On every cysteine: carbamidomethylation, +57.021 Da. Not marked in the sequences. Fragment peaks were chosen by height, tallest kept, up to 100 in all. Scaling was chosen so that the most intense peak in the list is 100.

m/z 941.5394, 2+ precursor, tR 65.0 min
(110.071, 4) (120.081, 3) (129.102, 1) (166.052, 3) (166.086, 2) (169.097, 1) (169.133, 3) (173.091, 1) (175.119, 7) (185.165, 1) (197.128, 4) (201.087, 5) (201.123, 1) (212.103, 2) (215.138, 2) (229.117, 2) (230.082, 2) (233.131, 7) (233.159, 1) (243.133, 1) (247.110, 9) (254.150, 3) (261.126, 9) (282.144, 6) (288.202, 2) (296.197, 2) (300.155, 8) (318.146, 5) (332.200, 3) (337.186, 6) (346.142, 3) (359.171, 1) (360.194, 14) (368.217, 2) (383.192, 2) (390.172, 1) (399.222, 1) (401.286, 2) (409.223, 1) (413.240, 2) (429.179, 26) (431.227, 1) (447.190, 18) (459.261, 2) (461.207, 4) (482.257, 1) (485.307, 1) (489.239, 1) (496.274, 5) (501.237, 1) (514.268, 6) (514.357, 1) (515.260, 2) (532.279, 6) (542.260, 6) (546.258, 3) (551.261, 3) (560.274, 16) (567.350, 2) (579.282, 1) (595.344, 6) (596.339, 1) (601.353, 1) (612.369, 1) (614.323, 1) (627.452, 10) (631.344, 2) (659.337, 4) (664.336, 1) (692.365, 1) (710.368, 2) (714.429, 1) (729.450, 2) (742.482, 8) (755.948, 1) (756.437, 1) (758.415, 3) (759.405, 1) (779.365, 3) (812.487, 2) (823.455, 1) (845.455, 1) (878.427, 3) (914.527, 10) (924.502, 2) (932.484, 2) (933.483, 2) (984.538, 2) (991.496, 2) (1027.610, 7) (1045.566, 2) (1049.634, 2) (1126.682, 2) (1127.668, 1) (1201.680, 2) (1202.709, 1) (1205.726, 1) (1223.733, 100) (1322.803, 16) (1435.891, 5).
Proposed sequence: EAVM(+15.99)IVPVIGDDLLLIR
How sure: 99%
Close rivals: none close
Calculated monoisotopic mass: 1881.0645 Da; Explained intensity: 75%; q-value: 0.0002; Neutral mass: 1881.064 Da; Stretches of unproven order: E1-A2, G10-D11
Fragment assignments: 169.133 [VP-CO internal], 173.091 [a2], 175.119 [y1], 197.128 [VP internal], 201.087 [b2], 201.123 [DL-CO internal], 229.117 [DL internal], 233.131 [M(+15.99)I-CO internal], 247.110 [VM(+15.99) internal], 261.126 [M(+15.99)I internal], 282.144 [b3-H2O], 288.202 [y2], 296.197 [VPV internal], 300.155 [b3], 318.146 [AVM(+15.99) internal], 360.194 [VM(+15.99)I internal], 383.192 [b4-CH4SO], 401.286 [y3], 429.179 [b4-H2O], 447.190 [b4], 459.261 [VM(+15.99)IV internal], 482.257 [PVIGD internal], 496.274 [b5-CH4SO], 532.279 [a5], 542.260 [b5-H2O], 560.274 [b5], 595.344 [b6-CH4SO], 612.369 [y11^2], 627.452 [y5], 631.344 [a6], 659.337 [b6], 742.482 [y6], 914.527 [y8], 1027.610 [y9], 1126.682 [y10], 1205.726 [y11-H2O], 1223.733 [y11], 1322.803 [y12], 1435.891 [y13]

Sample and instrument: The enzyme used for digestion was trypsin. Fragmentation: HCD; instrument: Q Exactive.